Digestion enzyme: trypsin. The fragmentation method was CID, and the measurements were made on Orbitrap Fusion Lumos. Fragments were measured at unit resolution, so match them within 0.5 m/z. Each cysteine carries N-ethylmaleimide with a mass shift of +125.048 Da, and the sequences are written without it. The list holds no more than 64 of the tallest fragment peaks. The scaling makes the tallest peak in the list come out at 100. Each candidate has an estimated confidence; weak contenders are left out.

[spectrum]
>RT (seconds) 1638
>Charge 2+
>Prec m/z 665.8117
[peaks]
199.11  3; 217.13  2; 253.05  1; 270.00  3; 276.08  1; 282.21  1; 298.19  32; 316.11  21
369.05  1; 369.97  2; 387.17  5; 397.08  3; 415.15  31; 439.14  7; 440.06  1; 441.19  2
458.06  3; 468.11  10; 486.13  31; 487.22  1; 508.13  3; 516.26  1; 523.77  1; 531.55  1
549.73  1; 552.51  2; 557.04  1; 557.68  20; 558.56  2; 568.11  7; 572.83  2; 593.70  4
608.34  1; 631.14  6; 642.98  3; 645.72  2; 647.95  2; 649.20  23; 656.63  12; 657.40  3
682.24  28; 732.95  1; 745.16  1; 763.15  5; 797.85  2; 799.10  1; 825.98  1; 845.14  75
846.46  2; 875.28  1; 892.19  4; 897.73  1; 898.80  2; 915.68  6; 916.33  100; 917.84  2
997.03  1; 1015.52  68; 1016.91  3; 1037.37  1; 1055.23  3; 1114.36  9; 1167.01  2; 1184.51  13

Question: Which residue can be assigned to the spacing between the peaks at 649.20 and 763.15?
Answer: The residue mass of asparagine (N) is 114.04, which matches the gap of 113.95.

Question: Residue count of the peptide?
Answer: 11 amino acid residues.

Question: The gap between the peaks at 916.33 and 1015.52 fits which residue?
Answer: The difference is 99.19, which corresponds to valine (V), residue mass 99.07.

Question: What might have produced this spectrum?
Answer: DTVVAYNEYEK [0.99]

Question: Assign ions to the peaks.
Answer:
m/z 439.14: y3
m/z 568.11: y4
m/z 682.24: y5
m/z 845.14: y6
m/z 916.33: y7
m/z 1015.52: y8
m/z 508.13: y8++
m/z 1114.36: y9
m/z 557.68: y9++
m/z 316.11: b3
m/z 415.15: b4
m/z 486.13: b5
m/z 649.20: b6
m/z 763.15: b7
m/z 892.19: b8
m/z 1055.23: b9
m/z 1184.51: b10
m/z 199.11: b2-H2O
m/z 298.19: b3-H2O
m/z 397.08: b4-H2O
m/z 468.11: b5-H2O
m/z 631.14: b6-H2O
m/z 387.17: a4
m/z 458.06: a5
m/z 656.63: precursor-H2O++
m/z 440.06: y3 M+1
m/z 487.22: b5 M+1

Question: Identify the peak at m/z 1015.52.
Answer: m/z 1015.52 is assigned as y8, that is, the last 8 residues (VAYNEYEK), charge 1+.

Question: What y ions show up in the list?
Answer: y3, y4, y5, y6, y7, y8 and y9.

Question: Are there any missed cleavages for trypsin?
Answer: No missed sites.

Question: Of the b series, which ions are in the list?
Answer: b3, b4, b5, b6, b7, b8, b9 and b10.